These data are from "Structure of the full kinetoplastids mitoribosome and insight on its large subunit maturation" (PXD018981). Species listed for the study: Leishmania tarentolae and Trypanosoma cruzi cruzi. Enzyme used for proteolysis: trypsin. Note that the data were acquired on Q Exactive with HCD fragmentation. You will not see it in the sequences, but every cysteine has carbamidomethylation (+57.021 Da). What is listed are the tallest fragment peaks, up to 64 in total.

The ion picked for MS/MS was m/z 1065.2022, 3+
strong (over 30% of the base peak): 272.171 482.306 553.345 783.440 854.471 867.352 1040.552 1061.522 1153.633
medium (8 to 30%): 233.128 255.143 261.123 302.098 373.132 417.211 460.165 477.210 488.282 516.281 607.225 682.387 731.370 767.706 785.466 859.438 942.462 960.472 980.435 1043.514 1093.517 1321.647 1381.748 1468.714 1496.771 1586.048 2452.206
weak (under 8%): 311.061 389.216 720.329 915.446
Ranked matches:
1. VGPYVSGAQTTPYFSAADDLLWATEAPLPR (99%)
Mods: none
Chemical formula: C147H217N35O45
Theoretical neutral mass: 3192.5768 Da
Error: +2.5 ppm
Intensity explained: 82%
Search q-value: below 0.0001
Protein: Uncharacterized protein (LtaPh_3543600, A0A640KT76)
Residues: 357-386
Neutral mass: 3192.585 Da
Peak labels:
* 272.171 = y2
* 482.306 = y4
* 553.345 = y5
* 682.387 = y6
* 783.440 = y7
* 854.471 = y8
* 1040.552 = y9
* 1153.633 = y10
* 1381.748 = y12
* 1496.771 = y13
* 417.211 = b4
* 516.281 = b5
* 731.370 = b8
* 859.438 = b9
* 960.472 = b10
* 1061.522 = b11
* 1321.647 = b13
* 1468.714 = b14
* 255.143 = y2-NH3
* 942.462 = b10-H2O
* 1043.514 = b11-H2O
* 389.216 = a4
* 233.128 = int. PY-CO
* 261.123 = int. PY
* 302.098 = int. ADD
* 373.132 = int. AADD